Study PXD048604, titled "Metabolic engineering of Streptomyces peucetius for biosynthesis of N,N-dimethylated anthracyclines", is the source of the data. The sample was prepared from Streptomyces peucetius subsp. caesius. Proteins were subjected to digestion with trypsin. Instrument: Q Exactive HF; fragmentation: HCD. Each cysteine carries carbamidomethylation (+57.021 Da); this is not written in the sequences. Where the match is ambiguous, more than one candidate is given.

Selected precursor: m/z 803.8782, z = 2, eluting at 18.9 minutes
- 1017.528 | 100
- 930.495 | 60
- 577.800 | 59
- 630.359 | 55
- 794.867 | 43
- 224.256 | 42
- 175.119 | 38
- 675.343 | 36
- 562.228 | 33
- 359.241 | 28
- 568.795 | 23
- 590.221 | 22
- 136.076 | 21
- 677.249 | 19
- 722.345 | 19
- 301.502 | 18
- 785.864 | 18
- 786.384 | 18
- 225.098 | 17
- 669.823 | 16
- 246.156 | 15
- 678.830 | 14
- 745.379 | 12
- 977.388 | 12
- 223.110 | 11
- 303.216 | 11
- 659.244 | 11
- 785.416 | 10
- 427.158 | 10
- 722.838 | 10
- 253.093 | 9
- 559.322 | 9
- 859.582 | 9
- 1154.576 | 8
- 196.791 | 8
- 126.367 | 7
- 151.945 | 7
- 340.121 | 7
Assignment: YSSDHSKGDAAELAR (99%)
Formula: C66H103N21O26
Monoisotopic mass: 1605.7383 Da
Error: +2.2 ppm
Share of listed intensity explained: 77%
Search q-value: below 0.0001
Measured neutral mass: 1605.742 Da
Peaks accounted for:
* 136.076 = immonium Y
* 175.119 = y1+
* 223.110 = a2+
* 225.098 = internal-HS
* 246.156 = y2+
* 253.093 = internal-DH
* 359.241 = y3+
* 427.158 = internal-SSDH
* 559.322 = y5+
* 562.228 = a5+
* 568.795 = y11-H2O++
* 577.800 = y11++
* 590.221 = b5+
* 630.359 = y6+
* 659.244 = b6-H2O+
* 669.823 = y13-H2O++
* 677.249 = b6+
* 678.830 = y13++
* 722.345 = y14++
* 745.379 = y7+
* 794.867 = prec-H2O++
* 930.495 = y9+
* 977.388 = b9+
* 1017.528 = y10+
* 1154.576 = y11+